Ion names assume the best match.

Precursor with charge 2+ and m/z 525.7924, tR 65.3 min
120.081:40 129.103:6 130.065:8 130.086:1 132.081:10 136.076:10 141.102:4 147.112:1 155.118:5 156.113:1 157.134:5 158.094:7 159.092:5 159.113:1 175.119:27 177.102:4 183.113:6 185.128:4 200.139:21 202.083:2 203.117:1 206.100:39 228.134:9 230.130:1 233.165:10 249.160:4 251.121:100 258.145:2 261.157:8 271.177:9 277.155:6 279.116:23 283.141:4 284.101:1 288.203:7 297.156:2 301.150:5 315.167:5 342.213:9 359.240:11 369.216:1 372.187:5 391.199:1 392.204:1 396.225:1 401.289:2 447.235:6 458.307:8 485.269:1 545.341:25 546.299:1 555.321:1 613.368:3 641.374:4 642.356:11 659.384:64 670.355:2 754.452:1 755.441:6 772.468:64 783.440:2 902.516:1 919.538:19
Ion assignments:
ion	m/z
y1	175.119
y2	288.203
y3	359.240
y4	458.307
y5	545.341
y6	659.384
y7	772.468
y8	919.538
b2	279.116
b3	392.204
y1-NH3	158.094
y2-NH3	271.177
y3-NH3	342.213
y6-H2O	641.374
y6-NH3	642.356
y7-H2O	754.452
y7-NH3	755.441
y8-NH3	902.516
a2	251.121
internal AI-CO	157.134
internal AI	185.128
internal LN-CO	200.139
internal NS	202.083
internal LN	228.134
internal FL-CO	233.165
internal SVA	258.145
internal FL	261.157
internal NSV-H2O	283.141
internal LNS-H2O	297.156
internal NSV	301.150
internal LNS	315.167
internal NSVA	372.187
immonium F	120.081
Interpretation: MFLNSVAIR
Estimated probability: 0.99
Modifications: none; Theoretical neutral mass: 1049.5692 Da; Intensity explained: 79%; Protein: Glyoxalase family protein (TDE_1716, Q73LZ6); Position in protein: 1-9; Residues the ladder does not order: none

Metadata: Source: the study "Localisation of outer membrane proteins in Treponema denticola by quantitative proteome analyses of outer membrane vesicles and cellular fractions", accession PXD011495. Organism(s): Treponema denticola ATCC 35405. Conditions of this sample: strain: ATCC 35405. The proteins were cleaved with trypsin. Instrument | Q Exactive.